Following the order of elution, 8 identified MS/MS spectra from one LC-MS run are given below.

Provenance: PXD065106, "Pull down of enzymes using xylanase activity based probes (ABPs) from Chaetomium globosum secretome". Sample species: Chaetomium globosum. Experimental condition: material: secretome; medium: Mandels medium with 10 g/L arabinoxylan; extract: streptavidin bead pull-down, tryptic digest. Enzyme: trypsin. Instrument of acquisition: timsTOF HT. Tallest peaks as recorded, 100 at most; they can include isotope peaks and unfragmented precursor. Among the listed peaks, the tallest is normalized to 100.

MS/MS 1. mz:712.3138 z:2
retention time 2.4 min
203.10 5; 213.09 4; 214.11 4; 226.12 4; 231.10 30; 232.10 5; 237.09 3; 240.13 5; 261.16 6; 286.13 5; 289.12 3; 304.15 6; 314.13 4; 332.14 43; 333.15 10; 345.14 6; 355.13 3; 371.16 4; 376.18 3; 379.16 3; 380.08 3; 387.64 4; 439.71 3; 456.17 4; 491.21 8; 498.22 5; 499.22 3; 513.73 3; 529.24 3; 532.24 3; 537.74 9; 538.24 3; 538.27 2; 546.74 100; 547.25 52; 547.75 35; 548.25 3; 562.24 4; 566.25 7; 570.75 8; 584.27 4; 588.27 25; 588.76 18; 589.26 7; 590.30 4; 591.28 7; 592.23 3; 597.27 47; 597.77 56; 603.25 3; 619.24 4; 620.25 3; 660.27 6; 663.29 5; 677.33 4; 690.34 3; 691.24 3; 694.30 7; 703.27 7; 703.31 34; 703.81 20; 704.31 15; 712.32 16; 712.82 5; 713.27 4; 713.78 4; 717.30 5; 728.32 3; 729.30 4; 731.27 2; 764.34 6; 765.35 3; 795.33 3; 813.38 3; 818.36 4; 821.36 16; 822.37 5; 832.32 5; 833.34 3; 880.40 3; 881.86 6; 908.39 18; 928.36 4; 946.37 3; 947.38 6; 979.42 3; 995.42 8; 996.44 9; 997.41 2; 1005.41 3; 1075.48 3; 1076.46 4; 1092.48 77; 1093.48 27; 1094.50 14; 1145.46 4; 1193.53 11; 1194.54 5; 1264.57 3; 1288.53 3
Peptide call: TETPSSGSSVDDNK [99%]
Calculated mass: 1422.6110 Da | Precursor error: +1.4 ppm | Bonds covered: 9 of 13
What each peak is: 213.09 is b2-H2O | 231.10 is b2 | 232.10 is b2 iso1 | 261.16 is y2 | 304.15 is a3 | 314.13 is b3-H2O | 332.14 is b3 | 333.15 is b3 iso1 | 376.18 is y3 | 491.21 is y4 | 498.22 is y10++ | 537.74 is y11-H2O++ | 538.24 is y11-NH3++ | 546.74 is y11++ | 547.25 is y11++ iso1 | 547.75 is y11++ iso2 | 548.25 is y11++ iso3 | 588.27 is y12-H2O++ | 588.76 is y12-H2O++ iso1 | 589.26 is y12-H2O++ iso2 | 597.27 is y12++ | 597.77 is y12++ iso1 | 660.27 is b7 | 703.31 is precursor-H2O++ | 703.81 is precursor-H2O++ iso1 | 704.31 is precursor-H2O++ iso2 | 712.32 is precursor++ | 712.82 is precursor++ iso1 | 729.30 is b8-H2O | 764.34 is y7 | 821.36 is y8 | 908.39 is y9 | 995.42 is y10 | 1092.48 is y11 | 1093.48 is y11 iso1 | 1145.46 is b12-H2O | 1193.53 is y12 | 1194.54 is y12 iso1

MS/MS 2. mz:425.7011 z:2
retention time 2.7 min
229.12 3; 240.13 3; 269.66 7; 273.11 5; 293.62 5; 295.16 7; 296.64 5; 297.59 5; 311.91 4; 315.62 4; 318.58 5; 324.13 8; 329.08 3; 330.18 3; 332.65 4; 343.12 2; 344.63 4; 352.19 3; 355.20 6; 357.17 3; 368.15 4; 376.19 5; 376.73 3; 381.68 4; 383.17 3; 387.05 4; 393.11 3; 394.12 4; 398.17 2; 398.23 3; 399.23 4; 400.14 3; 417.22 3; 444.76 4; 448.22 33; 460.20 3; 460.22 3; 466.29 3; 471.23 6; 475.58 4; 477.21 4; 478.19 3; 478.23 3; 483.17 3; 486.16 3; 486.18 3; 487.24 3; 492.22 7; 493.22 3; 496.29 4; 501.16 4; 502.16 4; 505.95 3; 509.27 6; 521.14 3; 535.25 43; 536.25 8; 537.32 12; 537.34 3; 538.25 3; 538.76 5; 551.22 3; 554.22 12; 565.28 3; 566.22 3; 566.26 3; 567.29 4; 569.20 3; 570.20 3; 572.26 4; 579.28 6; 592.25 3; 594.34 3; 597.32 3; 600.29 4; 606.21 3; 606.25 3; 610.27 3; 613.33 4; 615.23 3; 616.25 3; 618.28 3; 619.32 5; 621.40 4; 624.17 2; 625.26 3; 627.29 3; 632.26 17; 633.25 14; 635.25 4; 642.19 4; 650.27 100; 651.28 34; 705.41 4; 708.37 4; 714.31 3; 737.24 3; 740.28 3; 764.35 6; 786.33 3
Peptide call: SLDSSADR [85%]; else something else [15%]
Calculated mass: 849.3828 Da | Precursor error: +5.7 ppm | Bonds covered: 3 of 7
What each peak is: 273.11 is y2-NH3 | 448.22 is y4 | 535.25 is y5 | 536.25 is y5 iso1 | 632.26 is y6-H2O | 633.25 is y6-NH3 | 650.27 is y6 | 651.28 is y6 iso1

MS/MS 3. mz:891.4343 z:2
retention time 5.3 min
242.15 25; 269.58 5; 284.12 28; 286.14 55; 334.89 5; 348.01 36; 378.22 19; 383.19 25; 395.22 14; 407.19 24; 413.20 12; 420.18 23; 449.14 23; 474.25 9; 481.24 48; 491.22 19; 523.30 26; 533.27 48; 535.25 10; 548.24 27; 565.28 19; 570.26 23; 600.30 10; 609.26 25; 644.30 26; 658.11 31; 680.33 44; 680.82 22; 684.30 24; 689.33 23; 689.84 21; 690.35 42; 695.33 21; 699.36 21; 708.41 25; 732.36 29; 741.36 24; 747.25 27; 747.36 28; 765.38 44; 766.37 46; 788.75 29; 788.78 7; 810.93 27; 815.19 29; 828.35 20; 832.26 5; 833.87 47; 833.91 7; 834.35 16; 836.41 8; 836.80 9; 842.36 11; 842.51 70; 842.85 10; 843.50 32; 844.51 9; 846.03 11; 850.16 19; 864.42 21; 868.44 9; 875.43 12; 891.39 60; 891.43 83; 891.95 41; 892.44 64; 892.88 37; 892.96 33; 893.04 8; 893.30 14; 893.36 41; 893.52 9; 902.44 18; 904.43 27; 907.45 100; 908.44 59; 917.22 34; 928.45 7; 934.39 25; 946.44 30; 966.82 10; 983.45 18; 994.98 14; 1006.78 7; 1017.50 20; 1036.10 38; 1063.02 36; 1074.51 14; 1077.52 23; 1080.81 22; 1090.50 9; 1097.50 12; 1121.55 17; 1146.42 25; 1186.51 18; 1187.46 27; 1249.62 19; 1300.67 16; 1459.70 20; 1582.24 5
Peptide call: GIAYQQDVAAGGASTGSTK [90%]
Calculated mass: 1780.8592 Da | Precursor error: -2.9 ppm | Bonds covered: 8 of 18
What each peak is: 242.15 is b3 | 383.19 is y9++ | 533.27 is b5 | 644.30 is b6-NH3 | 680.33 is y15-H2O++ | 680.82 is y15-NH3++ | 689.33 is y15++ | 689.84 is y15++ iso1 | 690.35 is y8-H2O | 747.36 is y9-H2O | 765.38 is y9 | 836.41 is y10 | 875.43 is b8 | 907.45 is y11 | 928.45 is b9-H2O | 946.44 is b9 | 1017.50 is b10 | 1074.51 is b11 | 1121.55 is y13 | 1249.62 is y14

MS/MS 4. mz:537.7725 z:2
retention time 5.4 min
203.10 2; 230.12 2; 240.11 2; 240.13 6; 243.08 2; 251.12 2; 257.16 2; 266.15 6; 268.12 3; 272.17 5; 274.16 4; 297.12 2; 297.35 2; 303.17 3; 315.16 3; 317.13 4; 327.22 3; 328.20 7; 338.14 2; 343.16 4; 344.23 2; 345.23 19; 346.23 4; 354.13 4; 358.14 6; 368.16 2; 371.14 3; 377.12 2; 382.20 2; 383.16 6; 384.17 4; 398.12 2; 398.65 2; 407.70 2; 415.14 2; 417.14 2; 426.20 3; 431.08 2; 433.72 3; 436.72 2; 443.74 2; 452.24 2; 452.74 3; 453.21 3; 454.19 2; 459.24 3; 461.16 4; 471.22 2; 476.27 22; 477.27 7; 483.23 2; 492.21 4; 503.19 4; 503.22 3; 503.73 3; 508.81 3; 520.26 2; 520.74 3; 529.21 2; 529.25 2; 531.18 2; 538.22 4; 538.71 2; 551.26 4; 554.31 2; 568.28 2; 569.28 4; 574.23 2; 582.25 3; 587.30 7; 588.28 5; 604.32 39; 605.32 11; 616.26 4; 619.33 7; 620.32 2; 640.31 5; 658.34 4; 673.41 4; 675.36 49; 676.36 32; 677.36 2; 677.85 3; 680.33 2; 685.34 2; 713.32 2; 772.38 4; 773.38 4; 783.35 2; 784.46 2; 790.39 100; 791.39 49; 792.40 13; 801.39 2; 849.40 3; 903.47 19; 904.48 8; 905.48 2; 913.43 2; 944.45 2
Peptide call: GNIDAQMGLR [99%]
Calculated mass: 1073.5288 Da | Precursor error: +1.6 ppm | Bonds covered: 6 of 9
What each peak is: 257.16 is a3 | 268.12 is b3-NH3 | 327.22 is y3-H2O | 328.20 is y3-NH3 | 345.23 is y3 | 346.23 is y3 iso1 | 383.16 is b4-NH3 | 452.24 is y8++ | 453.21 is b5-H2O | 454.19 is b5-NH3 | 459.24 is y4-NH3 | 471.22 is b5 | 476.27 is y4 | 582.25 is b6-NH3 | 587.30 is y5-NH3 | 604.32 is y5 | 605.32 is y5 iso1 | 658.34 is y6-NH3 | 675.36 is y6 | 676.36 is y6 iso1 | 772.38 is y7-H2O | 773.38 is y7-H2O iso1 | 790.39 is y7 | 791.39 is y7 iso1 | 792.40 is y7 iso2 | 903.47 is y8 | 904.48 is y8 iso1 | 905.48 is y8 iso2

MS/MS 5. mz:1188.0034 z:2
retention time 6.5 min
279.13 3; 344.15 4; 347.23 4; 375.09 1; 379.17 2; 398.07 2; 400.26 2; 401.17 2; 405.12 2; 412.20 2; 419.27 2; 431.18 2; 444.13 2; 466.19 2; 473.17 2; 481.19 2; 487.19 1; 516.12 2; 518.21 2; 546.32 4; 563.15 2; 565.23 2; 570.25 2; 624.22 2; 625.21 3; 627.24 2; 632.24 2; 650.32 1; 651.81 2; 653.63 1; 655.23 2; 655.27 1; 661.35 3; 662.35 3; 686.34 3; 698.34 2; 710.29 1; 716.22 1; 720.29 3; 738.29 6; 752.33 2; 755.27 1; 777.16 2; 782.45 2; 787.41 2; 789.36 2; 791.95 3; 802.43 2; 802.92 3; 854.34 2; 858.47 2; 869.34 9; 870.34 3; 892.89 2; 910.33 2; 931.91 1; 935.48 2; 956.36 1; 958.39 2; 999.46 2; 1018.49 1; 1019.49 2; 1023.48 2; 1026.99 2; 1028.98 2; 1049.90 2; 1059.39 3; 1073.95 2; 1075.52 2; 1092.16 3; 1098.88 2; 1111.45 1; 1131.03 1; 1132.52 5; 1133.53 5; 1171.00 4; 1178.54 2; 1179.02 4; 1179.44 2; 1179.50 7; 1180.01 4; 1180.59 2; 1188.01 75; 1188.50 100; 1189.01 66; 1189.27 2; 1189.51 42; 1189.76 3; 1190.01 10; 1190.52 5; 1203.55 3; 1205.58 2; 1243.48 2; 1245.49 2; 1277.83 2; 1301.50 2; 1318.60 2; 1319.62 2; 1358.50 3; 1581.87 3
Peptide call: IDDSSGYMSTDAGGPMEDQASLK [99%]
Calculated mass: 2373.9941 Da | Precursor error: -0.8 ppm | Bonds covered: 15 of 22
What each peak is: 344.15 is b3 | 347.23 is y3 | 400.26 is y4-H2O | 431.18 is b4 | 518.21 is b5 | 546.32 is y5 | 661.35 is y6 | 720.29 is b7-H2O | 738.29 is b7 | 869.34 is b8 | 870.34 is b8 iso1 | 956.36 is b9 | 1018.49 is y9 | 1073.95 is y21++ | 1075.52 is y10 | 1132.52 is y11 | 1133.53 is y11 iso1 | 1179.02 is precursor-H2O++ | 1179.50 is precursor-NH3++ | 1180.01 is precursor-NH3++ iso1 | 1188.01 is precursor++ | 1188.50 is precursor++ iso1 | 1189.01 is precursor++ iso2 | 1189.51 is precursor++ iso3 | 1203.55 is y12 | 1243.48 is b12 | 1318.60 is y13

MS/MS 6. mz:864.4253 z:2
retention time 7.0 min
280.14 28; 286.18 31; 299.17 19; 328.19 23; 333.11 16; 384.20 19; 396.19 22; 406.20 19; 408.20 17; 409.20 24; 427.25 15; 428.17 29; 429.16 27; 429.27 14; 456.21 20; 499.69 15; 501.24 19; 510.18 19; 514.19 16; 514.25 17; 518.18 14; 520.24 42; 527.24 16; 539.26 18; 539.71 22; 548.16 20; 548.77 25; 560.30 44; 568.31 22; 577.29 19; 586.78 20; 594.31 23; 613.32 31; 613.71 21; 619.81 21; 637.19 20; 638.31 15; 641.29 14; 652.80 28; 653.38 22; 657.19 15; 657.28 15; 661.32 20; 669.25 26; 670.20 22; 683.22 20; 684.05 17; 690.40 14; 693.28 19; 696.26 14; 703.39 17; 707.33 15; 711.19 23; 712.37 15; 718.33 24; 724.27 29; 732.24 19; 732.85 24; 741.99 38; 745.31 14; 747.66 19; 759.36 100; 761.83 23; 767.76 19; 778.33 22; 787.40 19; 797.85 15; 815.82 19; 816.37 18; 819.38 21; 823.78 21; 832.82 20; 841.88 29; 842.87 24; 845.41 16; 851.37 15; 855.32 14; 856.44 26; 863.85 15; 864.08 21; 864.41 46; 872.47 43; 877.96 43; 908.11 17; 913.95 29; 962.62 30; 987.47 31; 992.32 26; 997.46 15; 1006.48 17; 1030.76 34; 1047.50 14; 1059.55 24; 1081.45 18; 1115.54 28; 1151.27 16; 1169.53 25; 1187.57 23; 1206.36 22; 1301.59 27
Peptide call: VDVLDAQDLPAADSNGK [90%]
Calculated mass: 1726.8374 Da | Precursor error: -0.8 ppm | Bonds covered: 5 of 16
What each peak is: 286.18 is a3 | 427.25 is b4 | 520.24 is y5 | 613.32 is b6 | 759.36 is y8 | 987.47 is y10 | 1115.54 is y11 | 1169.53 is y12-NH3 | 1301.59 is y13

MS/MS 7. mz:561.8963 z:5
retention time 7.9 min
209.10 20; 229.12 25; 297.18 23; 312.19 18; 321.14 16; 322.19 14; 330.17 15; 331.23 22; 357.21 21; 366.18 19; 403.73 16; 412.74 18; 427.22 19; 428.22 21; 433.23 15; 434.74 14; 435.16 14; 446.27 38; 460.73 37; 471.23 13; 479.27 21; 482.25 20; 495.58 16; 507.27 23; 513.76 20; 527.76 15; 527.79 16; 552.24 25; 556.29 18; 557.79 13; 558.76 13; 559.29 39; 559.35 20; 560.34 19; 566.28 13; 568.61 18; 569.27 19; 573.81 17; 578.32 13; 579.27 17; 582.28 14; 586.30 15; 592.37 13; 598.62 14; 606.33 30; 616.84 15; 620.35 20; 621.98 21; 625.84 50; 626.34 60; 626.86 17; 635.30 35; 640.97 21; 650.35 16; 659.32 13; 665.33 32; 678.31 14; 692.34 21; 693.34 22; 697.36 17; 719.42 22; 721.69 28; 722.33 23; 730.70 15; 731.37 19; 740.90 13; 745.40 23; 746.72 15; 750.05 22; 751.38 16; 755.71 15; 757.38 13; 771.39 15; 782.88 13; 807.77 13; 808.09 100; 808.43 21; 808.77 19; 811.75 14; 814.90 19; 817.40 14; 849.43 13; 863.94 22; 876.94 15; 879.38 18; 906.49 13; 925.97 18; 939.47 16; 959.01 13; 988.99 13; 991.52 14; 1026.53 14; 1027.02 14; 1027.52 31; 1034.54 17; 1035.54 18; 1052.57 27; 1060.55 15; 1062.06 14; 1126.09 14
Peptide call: IDGVGLQAHLVAEDHPTLDQHIDAIK [90%]
Calculated mass: 2804.4457 Da | Precursor error: -0.2 ppm | Bonds covered: 12 of 25
What each peak is: 229.12 is b2 | 331.23 is y3 | 403.73 is y7-H2O++ | 412.74 is y7++ | 446.27 is y4 | 559.35 is y5 | 616.84 is y11-H2O++ | 625.84 is y11++ | 807.77 is y22+++ | 849.43 is b24+++ | 991.52 is b19++ | 1026.53 is y18++ | 1034.54 is y9-H2O | 1035.54 is y9-NH3 | 1052.57 is y9 | 1062.06 is y19++ | 1126.09 is y20++

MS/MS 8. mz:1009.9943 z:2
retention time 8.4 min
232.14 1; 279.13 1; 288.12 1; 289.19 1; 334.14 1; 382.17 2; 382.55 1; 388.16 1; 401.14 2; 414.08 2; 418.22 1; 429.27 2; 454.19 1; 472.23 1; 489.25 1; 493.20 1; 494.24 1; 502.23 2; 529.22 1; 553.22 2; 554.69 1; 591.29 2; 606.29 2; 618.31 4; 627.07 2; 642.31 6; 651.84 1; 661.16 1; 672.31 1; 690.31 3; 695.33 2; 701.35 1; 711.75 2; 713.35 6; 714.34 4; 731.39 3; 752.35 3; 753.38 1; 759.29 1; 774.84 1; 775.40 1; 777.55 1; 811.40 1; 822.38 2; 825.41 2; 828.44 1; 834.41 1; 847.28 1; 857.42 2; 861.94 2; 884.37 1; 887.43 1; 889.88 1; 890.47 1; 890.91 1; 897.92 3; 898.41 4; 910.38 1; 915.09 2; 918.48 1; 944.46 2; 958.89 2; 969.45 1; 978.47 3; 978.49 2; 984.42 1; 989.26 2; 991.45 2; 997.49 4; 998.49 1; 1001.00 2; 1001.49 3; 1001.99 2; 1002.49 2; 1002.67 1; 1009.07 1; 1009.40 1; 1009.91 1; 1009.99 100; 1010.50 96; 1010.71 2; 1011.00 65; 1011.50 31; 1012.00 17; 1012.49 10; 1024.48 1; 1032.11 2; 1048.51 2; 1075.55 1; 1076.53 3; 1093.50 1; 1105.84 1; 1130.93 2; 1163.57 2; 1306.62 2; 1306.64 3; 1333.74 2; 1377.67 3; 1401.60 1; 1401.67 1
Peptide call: GPSGTELAGSSGTSVIEAWGR [99%]
Calculated mass: 2017.9705 Da | Precursor error: +1.8 ppm | Bonds covered: 10 of 20
What each peak is: 232.14 is y2 | 288.12 is internal GTE | 382.17 is b5-H2O | 418.22 is y3 | 472.23 is y4-NH3 | 489.25 is y4 | 529.22 is b6 | 618.31 is y5 | 642.31 is b7 | 695.33 is b8-H2O | 713.35 is b8 | 714.34 is b8 iso1 | 731.39 is y6 | 752.35 is b9-H2O | 857.42 is b10 | 1001.00 is precursor-H2O++ | 1001.49 is precursor-NH3++ | 1001.99 is precursor-NH3++ iso1 | 1002.49 is precursor-NH3++ iso2 | 1009.99 is precursor++ | 1010.50 is precursor++ iso1 | 1011.00 is precursor++ iso2 | 1011.50 is precursor++ iso3 | 1075.55 is y10 | 1306.64 is y13 | 1377.67 is y14 | 1401.67 is b16